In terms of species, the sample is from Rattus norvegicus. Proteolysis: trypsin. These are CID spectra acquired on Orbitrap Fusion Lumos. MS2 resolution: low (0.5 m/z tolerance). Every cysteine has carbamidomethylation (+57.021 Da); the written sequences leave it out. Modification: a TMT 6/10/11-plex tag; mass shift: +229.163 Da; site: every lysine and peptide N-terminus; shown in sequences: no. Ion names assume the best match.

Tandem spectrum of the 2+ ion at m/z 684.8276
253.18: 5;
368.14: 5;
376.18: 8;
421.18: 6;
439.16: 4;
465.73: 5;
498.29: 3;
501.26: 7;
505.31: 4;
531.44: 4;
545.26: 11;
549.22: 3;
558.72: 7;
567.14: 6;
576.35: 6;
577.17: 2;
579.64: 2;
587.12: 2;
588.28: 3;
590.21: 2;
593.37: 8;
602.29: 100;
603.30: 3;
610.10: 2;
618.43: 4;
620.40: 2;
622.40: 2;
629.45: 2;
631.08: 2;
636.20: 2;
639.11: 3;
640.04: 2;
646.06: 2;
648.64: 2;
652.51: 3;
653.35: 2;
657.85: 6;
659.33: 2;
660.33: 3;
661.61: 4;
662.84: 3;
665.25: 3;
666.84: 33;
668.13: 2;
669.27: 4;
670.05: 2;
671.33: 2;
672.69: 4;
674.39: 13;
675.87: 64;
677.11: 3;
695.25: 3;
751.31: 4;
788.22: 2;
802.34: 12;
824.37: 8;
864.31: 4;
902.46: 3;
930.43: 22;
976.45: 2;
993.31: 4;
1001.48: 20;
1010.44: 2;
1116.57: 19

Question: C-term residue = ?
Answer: Residue: phenylalanine (F).

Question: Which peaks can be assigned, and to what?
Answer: 675.87 p-H2O^2; 930.43 b(6); 1001.48 b(7); 1116.57 b(8); 674.39 b(4); 802.34 b(5); 545.26 b(3); 824.37 y(7); 567.14 y(5); 421.18 y(4)-H2O; 253.18 y(2); 368.14 y(3); 439.16 y(4); 695.25 y(6); 902.46 a(6); 549.22 y(5)-H2O; 1010.44 y(9)

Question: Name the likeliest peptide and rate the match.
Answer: ESVEQQADSF, probability 0.99

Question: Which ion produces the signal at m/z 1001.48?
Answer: The ion b(7) gives the peak at m/z 1001.48; it corresponds to the first 7 residues (ESVEQQA), charge 1+.